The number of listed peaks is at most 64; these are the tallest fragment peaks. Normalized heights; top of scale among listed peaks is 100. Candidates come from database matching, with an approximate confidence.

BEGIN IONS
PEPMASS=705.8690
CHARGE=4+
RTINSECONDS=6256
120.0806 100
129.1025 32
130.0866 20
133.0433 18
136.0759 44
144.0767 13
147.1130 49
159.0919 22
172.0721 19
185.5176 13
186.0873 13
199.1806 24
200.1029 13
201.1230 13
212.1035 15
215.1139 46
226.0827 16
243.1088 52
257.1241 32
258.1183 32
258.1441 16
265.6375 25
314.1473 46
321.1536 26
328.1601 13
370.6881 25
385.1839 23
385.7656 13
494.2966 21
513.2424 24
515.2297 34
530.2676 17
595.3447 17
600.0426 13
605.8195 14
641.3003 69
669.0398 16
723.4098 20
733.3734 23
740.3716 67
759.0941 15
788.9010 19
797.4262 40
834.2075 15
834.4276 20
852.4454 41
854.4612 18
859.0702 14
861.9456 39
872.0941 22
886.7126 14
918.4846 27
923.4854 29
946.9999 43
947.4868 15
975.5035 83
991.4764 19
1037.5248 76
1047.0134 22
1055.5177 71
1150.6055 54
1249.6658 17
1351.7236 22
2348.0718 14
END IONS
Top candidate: [Carbamidomethyl]-NAAAQQVLLENNFTVINAEQTAYLK [0.85]; or other [0.15]
Elemental formula: C124H198N34O41; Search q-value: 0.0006; Neutral mass: 2819.447 Da
Fragment matches:
y1: 147.1130
y4: 494.2966
y5: 595.3447
y6: 723.4098
y7: 852.4454
y8: 923.4854
y9: 1037.5248
y10: 1150.6055
y11: 1249.6658
b1: 172.0721
b2: 243.1088
b3: 314.1473
b4: 385.1839
b5: 513.2424
b6: 641.3003
b7: 740.3716
y1-H2O: 129.1025
y1-NH3: 130.0866
y7-H2O: 834.4276
y14-H2O++: 797.4262
y17-H2O++: 975.5035
b2-NH3: 226.0827
a1: 144.0767
a2: 215.1139
internal NA: 186.0873
internal AQ: 200.1029
internal TV: 201.1230
internal QQ: 257.1241
internal AQQ: 328.1601
immonium F: 120.0806
immonium Y: 136.0759

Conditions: enzyme=trypsin. Spectra were acquired by HCD fragmentation; the instrument was Orbitrap Exploris 480.